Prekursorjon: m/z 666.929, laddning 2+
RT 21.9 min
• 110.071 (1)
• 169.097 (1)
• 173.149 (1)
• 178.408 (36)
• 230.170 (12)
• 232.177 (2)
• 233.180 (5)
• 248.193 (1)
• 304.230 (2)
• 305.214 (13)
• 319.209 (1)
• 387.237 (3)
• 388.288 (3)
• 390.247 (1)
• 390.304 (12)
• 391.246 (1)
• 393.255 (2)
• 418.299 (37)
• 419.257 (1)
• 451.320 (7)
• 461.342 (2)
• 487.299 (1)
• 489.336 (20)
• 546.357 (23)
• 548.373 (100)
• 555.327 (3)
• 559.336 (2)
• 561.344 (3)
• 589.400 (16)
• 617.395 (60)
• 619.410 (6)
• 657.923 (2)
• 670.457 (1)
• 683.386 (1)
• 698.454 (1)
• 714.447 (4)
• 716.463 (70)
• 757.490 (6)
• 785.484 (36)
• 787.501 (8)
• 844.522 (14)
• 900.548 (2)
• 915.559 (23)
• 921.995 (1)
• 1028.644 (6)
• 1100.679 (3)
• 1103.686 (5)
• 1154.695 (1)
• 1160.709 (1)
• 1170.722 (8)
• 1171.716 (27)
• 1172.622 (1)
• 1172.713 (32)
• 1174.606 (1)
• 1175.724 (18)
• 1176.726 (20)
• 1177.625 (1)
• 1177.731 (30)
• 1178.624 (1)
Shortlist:
1) [+304.2071]-LAGAPAPK[+304.2071] [0.99]
PTMs: a TMTpro tag on the N-terminus and a TMTpro tag on K8
Molecular formula: C49[13C]14H107N11[15N]4O15
Theoretical neutral mass: 1331.8422 Da
Bond coverage: 7 of 7
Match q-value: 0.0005
Protein's organism: Homo sapiens
Fragment assignments:
• 110.071 (1) [?]
• 169.097 (1) [int(AP)]
• 173.149 (1) [?]
• 178.408 (36) [?]
• 230.170 (12) [?]
• 232.177 (2) [?]
• 233.180 (5) [?]
• 248.193 (1) [?]
• 304.230 (2) [?]
• 305.214 (13) [whole tag]
• 319.209 (1) [?]
• 387.237 (3) [?]
• 388.288 (3) [?]
• 390.247 (1) [?]
• 390.304 (12) [a1+]
• 391.246 (1) [?]
• 393.255 (2) [?]
• 418.299 (37) [b1+]
• 419.257 (1) [?]
• 451.320 (7) [y1+]
• 461.342 (2) [a2+]
• 487.299 (1) [?]
• 489.336 (20) [b2+]
• 546.357 (23) [b3+]
• 548.373 (100) [y2+]
• 555.327 (3) [?]
• 559.336 (2) [?]
• 561.344 (3) [?]
• 589.400 (16) [a4+]
• 617.395 (60) [b4+]
• 619.410 (6) [y3+]
• 657.923 (2) [precursor-H2O++]
• 670.457 (1) [?]
• 683.386 (1) [?]
• 698.454 (1) [y4-H2O+]
• 714.447 (4) [b5+]
• 716.463 (70) [y4+]
• 757.490 (6) [a6+]
• 785.484 (36) [b6+]
• 787.501 (8) [y5+]
• 844.522 (14) [y6+]
• 900.548 (2) [?]
• 915.559 (23) [y7+]
• 921.995 (1) [?]
• 1028.644 (6) [?]
• 1100.679 (3) [?]
• 1103.686 (5) [?]
• 1154.695 (1) [?]
• 1160.709 (1) [?]
• 1170.722 (8) [?]
• 1171.716 (27) [?]
• 1172.622 (1) [?]
• 1172.713 (32) [?]
• 1174.606 (1) [?]
• 1175.724 (18) [?]
• 1176.726 (20) [?]
• 1177.625 (1) [?]
• 1177.731 (30) [?]
• 1178.624 (1) [?]

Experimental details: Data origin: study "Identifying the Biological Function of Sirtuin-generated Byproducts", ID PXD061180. The material is from Homo sapiens. The sample: strain: HCT116; material: cell lysate; extract: soluble fraction after 48-58 °C heat gradient; multiplexed treatments: water control, O-acetyl-ADP-ribose, ADP-ribose, nicotinamide, NAD, AMP (1 mM each). The protein sample was treated with trypsin for digestion. How were the spectra acquired? On Orbitrap Fusion Lumos, using HCD.